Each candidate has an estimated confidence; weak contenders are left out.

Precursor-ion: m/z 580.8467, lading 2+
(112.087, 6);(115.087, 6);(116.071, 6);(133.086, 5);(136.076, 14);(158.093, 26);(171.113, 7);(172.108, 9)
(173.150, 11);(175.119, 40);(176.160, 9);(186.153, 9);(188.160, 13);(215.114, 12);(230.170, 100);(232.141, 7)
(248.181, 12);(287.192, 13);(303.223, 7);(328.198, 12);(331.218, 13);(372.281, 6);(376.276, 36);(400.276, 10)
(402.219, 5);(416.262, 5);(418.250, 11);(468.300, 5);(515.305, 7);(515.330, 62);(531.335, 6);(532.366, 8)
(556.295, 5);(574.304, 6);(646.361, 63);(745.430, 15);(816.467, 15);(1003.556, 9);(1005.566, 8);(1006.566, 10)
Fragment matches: 175.119 [y1], 232.141 [y2], 416.262 [y4], 515.330 [y5], 331.218 [b1], 418.250 [b2], 531.335 [b3], 646.361 [b4], 745.430 [b5], 816.467 [b6], 158.093 [y1-NH3], 215.114 [y2-NH3], 328.198 [y3-NH3], 303.223 [a1], 171.113 [internal VA], 112.087 [imm(R-NH3)], 230.170 [tag ion]
ID: (+229.16)-TSLDVALGR
Confidence: 99%
Molecular formula: C47[13C]4H90N13[15N]O16
Calculated monoisotopic mass: 1159.6764 Da
Precursor mass error: +2.1 ppm
Cleavages seen: 8 of 8
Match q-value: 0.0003
Organism: Emiliania huxleyi
Measured neutral mass: 1159.679 Da
Order taken from the database: none

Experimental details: Source species: Emiliania huxleyi. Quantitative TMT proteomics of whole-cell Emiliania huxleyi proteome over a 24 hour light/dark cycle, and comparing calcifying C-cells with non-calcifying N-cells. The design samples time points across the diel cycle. Digestion protease: trypsin. Acquisition: HCD on Q Exactive HF.